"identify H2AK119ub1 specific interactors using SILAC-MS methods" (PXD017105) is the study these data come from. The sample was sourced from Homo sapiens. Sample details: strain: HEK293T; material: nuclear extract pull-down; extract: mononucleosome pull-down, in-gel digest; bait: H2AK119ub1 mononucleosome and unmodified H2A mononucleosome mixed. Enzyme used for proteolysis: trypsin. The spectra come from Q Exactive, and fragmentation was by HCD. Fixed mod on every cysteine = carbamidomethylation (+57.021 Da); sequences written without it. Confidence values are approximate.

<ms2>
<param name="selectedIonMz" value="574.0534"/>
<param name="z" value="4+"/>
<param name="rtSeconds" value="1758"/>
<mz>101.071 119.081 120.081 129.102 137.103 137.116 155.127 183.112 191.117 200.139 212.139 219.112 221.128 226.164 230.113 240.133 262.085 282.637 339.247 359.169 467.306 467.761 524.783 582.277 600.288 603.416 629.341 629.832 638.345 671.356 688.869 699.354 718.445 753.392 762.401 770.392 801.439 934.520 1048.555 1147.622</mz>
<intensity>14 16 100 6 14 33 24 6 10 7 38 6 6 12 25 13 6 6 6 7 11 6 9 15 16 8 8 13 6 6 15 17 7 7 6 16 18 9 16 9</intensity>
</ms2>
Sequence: K(+8)TCTTVAFTQVNSEDK(+8)GALAK(+8)
Match probability: 99%
Competing matches: none
Modified residues: a heavy SILAC label on K1, a heavy SILAC label on K16 and a heavy SILAC label on K21; Molecular formula: C78[13C]18H161N21[15N]6O34S; Bonds covered: 14 of 20; Protein match: Large ribosomal subunit protein eL8 (RPL7A, P62424); Organism: Homo sapiens; Measured neutral mass: 2292.184 Da
Fragment matches:
m/z 120.08: Imm-F
m/z 137.12: y1-H2O
m/z 230.11: int. TQ
m/z 155.13: y1
m/z 699.35: b6
m/z 1048.56: y10
m/z 770.39: b7
m/z 600.29: b5
m/z 582.28: b5-H2O
m/z 688.87: y13^2
m/z 101.07: Imm-Q
m/z 629.83: y12-NH3^2
m/z 226.16: y2
m/z 467.31: y5
m/z 191.12: int. AF-CO
m/z 524.78: y10^2
m/z 934.52: y9
m/z 1147.62: y11
m/z 603.42: y6
m/z 629.34: y12-H2O^2
m/z 753.39: y14-H2O^2
m/z 718.45: y7
m/z 762.40: y14^2
m/z 638.35: y12^2
m/z 339.25: y3
m/z 467.76: y9^2
m/z 219.11: int. AF
m/z 262.09: int. TC